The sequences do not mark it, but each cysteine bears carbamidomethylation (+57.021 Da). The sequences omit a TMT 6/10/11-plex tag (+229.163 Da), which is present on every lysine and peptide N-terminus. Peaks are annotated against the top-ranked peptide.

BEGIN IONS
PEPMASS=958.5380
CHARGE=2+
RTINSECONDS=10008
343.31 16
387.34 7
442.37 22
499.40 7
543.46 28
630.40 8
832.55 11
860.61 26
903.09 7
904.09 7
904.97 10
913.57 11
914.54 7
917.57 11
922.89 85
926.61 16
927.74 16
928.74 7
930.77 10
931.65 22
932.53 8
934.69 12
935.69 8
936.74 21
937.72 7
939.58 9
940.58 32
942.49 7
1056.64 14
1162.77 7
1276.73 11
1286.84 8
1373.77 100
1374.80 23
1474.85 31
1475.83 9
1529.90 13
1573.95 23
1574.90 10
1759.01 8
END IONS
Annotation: y3 at 387.34, y5 at 630.40, y9 at 1056.64, y11 at 1276.73, y12 at 1373.77, y13 at 1474.85, y14 at 1573.95, b1 at 343.31, b2 at 442.37, b3 at 543.46, b10 at 1286.84, b12 at 1529.90, y8-H2O at 939.58, y8-NH3 at 940.58, a6 at 832.55, a7 at 931.65, b6 or y7 at 860.61, y12 isotope at 1374.80, y13 isotope at 1475.83, y14 isotope at 1574.90
Top candidate: LVTPGYVPTEQDVLR
Confidence in the match: very high
PTMs: only the fixed ones
Elemental formula: C84[13C]4H143N20[15N]O26
Precursor error: -0.2 ppm
Matched intensity: 61%
Bond coverage: 7 of 14
Measured neutral mass: 1915.061 Da
Stretches of unproven order: G5-Y6, V7-E10, Q11-D12, V13-R15

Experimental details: Species: Mus musculus. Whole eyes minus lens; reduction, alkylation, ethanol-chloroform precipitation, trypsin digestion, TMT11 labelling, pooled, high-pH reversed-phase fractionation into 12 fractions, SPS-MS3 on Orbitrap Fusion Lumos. For digestion, trypsin was used. Instrument: Orbitrap Fusion Lumos; fragmentation: CID. Fragments were measured at unit resolution, so match them within 0.5 m/z.